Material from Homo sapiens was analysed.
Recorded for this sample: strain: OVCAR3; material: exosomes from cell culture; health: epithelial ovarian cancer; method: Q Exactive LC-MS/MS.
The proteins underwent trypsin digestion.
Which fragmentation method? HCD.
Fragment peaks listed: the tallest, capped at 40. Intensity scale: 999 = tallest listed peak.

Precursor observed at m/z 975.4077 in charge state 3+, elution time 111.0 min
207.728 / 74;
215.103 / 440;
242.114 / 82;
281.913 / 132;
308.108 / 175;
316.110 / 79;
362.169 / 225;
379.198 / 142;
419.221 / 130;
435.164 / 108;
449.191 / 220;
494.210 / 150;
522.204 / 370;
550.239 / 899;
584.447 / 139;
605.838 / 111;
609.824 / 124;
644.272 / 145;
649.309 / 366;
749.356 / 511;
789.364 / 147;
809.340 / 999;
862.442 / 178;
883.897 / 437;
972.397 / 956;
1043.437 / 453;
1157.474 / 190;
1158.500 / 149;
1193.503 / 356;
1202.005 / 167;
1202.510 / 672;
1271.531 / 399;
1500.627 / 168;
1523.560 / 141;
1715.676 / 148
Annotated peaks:
| m/z | ion |
|---|---|
| 449.19 | y3 |
| 550.24 | y4 |
| 649.31 | y5 |
| 809.34 | y6 |
| 972.40 | y7 |
| 1043.44 | y8 |
| 1157.47 | y9 |
| 1271.53 | y10 |
| 1500.63 | y12 |
| 1202.01 | y21++ |
| 215.10 | b2 |
| 362.17 | b3 |
| 522.20 | b4 |
| 1193.50 | y21-NH3++ |
| 242.11 | int. PGS |
| 308.11 | int. FC[+57.0215] |
Sequence: DVFC[+57.0215]PGSSTC[+57.0215]VVDQTNNAYC[+57.0215]VTC[+57.0215]NR
Assignment confidence: firm
Mods: carbamidomethylation on C4, carbamidomethylation on C10, carbamidomethylation on C20 and carbamidomethylation on C23
Calculated monoisotopic mass: 2923.1993 Da
Error: +0.7 ppm
Explained intensity: 63%
From protein: Follistatin (FST, P19883)
Species: Homo sapiens
Order taken from the database: D1-V2, P5-D13, Q14-T15, C23-R25